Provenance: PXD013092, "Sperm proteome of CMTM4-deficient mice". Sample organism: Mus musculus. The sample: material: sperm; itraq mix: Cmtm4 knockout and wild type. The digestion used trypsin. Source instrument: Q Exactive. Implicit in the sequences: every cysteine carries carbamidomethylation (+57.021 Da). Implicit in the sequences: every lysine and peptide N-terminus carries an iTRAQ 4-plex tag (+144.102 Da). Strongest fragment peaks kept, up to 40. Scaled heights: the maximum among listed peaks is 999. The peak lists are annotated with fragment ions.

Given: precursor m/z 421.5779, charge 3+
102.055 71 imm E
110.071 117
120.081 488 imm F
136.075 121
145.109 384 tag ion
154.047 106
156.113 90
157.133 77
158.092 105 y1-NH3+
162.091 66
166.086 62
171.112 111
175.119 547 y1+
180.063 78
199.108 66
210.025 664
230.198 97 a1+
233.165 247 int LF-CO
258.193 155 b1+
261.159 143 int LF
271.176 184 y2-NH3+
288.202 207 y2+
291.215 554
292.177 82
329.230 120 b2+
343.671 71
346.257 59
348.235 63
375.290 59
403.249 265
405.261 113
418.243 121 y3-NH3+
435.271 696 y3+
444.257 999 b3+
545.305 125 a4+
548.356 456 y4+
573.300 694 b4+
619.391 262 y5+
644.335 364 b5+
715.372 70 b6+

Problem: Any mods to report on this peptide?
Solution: None.

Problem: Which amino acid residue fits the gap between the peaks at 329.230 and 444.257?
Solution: Gap: 115.027 | Match: aspartate (D) | Residue mass: 115.027

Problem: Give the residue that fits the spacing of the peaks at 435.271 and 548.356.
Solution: Observed 113.085, residue mass 113.084, matched to leucine or isoleucine (L/I).

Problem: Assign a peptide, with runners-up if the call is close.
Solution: LADEAALFLR [confident]

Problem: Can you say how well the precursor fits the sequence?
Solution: Calculation gives m/z 421.5790, hence an error of -2.6 ppm.

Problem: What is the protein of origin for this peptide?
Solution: Steryl-sulfatase (Sts, P50427), residues 272 to 281.

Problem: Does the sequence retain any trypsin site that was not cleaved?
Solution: None present.